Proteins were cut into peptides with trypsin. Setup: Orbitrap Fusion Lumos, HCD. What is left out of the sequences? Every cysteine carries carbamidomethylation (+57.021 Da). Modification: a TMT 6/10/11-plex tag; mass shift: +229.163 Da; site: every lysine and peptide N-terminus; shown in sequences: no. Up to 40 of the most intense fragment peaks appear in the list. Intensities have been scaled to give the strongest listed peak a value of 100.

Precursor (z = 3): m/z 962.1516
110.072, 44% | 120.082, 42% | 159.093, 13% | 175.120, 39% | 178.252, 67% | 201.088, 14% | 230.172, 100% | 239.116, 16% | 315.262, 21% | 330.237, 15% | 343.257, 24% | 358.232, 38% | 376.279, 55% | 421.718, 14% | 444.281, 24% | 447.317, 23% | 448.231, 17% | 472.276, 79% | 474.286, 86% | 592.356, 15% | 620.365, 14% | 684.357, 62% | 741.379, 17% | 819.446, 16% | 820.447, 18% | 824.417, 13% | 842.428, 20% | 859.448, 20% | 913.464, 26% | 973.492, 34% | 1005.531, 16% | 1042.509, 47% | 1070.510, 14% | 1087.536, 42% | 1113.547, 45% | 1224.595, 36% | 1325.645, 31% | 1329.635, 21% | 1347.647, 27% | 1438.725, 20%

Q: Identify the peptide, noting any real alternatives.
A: QNPN(deam)GTAEAFSVLTHNNGAAADWLR
Confidence: 0.98

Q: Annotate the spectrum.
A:
110.07,H immonium
120.08,F immonium
159.09,W immonium
175.12,y1
201.09,int(AE)
230.17,whole tag
239.12,int(TH)
330.24,a1
358.23,b1
421.72,y8-17(2+)
444.28,a2
472.28,b2
474.29,y3
684.36,b4
741.38,b5
824.42,b6-18
842.43,b6
859.45,y8
913.46,b7
973.49,y9
1042.51,b8
1070.51,y10-17
1087.54,y10
1113.55,b9
1224.60,y11
1325.65,y12
1329.64,b11-18
1347.65,b11
1438.73,y13

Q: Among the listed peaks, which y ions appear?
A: y1, y3, y8, y9, y10, y11, y12 and y13.

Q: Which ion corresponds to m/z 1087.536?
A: The signal at m/z 1087.536 is annotated y10: the last 10 residues (NNGAAADWLR), charge 1+.